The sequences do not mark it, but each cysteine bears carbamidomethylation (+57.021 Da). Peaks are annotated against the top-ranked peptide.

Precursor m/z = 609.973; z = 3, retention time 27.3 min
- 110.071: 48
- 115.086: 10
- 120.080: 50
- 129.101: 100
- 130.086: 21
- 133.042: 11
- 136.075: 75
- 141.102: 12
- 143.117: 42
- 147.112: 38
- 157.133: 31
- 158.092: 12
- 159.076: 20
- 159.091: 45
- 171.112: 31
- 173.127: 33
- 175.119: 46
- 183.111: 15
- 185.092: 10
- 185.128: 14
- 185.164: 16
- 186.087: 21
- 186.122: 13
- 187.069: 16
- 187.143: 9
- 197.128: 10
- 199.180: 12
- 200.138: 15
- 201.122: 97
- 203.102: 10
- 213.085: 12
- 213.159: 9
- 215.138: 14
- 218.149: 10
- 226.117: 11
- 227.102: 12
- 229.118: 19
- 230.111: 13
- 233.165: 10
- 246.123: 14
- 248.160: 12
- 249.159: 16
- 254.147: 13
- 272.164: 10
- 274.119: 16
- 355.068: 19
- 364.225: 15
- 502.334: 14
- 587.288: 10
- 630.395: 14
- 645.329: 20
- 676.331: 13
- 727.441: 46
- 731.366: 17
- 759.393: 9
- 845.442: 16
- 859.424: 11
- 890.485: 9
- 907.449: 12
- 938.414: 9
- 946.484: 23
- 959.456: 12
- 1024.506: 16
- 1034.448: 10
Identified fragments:
mz,ion
110.071,imm(H)
136.075,imm(Y)
158.092,y1-NH3
159.076,a2
175.119,y1
186.122,y3-H2O²⁺
187.069,b2
364.225,y6²⁺
502.334,y4
630.395,y5
727.441,y6
938.414,b8
Leading candidate: DAMEHPEKYPQLTIR
P(correct): 0.80
Next best: none

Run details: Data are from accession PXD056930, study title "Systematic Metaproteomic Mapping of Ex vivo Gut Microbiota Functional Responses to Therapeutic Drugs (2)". The digesting enzyme was trypsin. Mass spectrometer: Orbitrap Exploris 480. Fragmentation method: HCD.